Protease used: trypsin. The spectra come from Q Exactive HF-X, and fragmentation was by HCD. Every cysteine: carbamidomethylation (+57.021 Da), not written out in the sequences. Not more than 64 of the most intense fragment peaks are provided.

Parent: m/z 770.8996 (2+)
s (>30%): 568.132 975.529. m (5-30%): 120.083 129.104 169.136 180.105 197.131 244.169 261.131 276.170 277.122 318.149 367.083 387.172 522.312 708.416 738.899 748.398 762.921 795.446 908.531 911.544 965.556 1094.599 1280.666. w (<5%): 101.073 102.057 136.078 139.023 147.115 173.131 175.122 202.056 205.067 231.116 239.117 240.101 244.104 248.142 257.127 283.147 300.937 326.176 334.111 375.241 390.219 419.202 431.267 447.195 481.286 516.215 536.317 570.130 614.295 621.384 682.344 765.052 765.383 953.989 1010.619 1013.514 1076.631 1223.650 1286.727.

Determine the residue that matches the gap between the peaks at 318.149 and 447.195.
Peak-to-peak difference 129.046; matches glutamate (E), residue mass 129.043.

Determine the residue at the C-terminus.
R (arginine).

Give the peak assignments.
102.057: E immonium
120.083: F immonium
175.122: y1
197.131: b2-CH4SO
261.131: b2
276.170: y2
318.149: b3
334.111: M[+15.9949]GE internal
375.241: y3
419.202: a4
447.195: b4
522.312: y4
621.384: y5
708.416: y6
738.899: prec-CH4SO++
795.446: y7
908.531: y8
965.556: y9
1094.599: y10
1223.650: y11
1280.666: y12

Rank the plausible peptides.
LM[+15.9949]GEEGLSSVFVTR
Posterior probability: 99%

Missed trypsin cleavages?
Zero.

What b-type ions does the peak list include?
b2, b3 and b4.

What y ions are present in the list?
y1, y2, y3, y4, y5, y6, y7, y8, y9, y10, y11 and y12.